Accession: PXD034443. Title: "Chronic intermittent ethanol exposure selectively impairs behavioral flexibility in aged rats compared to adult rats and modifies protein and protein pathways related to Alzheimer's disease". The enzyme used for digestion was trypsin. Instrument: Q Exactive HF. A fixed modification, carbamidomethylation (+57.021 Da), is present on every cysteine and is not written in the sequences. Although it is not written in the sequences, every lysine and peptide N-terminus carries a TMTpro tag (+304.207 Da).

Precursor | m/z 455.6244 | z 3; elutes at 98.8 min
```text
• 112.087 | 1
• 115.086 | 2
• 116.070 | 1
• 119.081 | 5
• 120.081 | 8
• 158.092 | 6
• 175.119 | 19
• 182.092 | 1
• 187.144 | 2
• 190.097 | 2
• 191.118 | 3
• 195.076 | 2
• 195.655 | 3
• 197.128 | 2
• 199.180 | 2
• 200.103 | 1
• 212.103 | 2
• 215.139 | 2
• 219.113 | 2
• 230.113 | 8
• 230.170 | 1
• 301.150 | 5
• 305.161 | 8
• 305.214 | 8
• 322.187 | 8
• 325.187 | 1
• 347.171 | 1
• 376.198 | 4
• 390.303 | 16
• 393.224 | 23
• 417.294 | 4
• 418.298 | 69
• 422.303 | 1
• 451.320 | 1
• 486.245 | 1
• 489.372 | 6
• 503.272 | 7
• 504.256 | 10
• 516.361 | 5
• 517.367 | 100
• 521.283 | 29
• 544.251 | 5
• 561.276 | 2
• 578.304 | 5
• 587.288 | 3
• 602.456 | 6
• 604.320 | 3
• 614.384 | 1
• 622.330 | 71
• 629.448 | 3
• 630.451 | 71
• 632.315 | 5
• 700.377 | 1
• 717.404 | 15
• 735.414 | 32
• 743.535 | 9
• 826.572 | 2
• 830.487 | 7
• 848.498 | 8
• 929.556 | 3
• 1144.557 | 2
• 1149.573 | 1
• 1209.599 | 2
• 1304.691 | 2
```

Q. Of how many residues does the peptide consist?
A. A total of 9 residues.

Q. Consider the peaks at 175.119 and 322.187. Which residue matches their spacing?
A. Between the peaks lies a gap of 147.068, matching phenylalanine (F), for which the residue mass is 147.068.

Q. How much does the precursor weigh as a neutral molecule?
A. 1363.851 Da, i.e. (m/z − 1.00728) × 3.

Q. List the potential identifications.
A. IVLLTQAFR - 0.99

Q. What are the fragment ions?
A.
  112.087 imm R-NH3
  120.081 imm F
  158.092 y1-NH3+
  175.119 y1+
  187.144 internal LT-CO
  191.118 internal AF-CO
  197.128 internal LT-H2O
  200.103 internal QA
  212.103 internal TQ-H2O
  215.139 internal LT
  219.113 internal AF
  230.113 internal TQ
  301.150 internal TQA
  305.161 y2-NH3+
  305.214 cleaved tag
  322.187 y2+
  347.171 internal QAF
  376.198 y3-NH3+
  390.303 a1+
  393.224 y3+
  418.298 b1+
  489.372 a2+
  503.272 y4-H2O+
  504.256 y4-NH3+
  517.367 b2+
  521.283 y4+
  602.456 a3+
  604.320 y5-H2O+
  622.330 y5+
  630.451 b3+
  717.404 y6-H2O+
  735.414 y6+
  743.535 b4+
  826.572 b5-H2O+
  830.487 y7-H2O+
  848.498 y7+
  929.556 y8-H2O+

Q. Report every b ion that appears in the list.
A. b1, b2, b3 and b4.

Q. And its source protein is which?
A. Glutaminase kidney isoform, mitochondrial (Gls, P13264), residues 213 to 221 (not unique: other genes encoding it, 2).

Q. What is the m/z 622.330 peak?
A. m/z 622.330 represents y5+, namely the last 5 residues (TQAFR), charge 1+.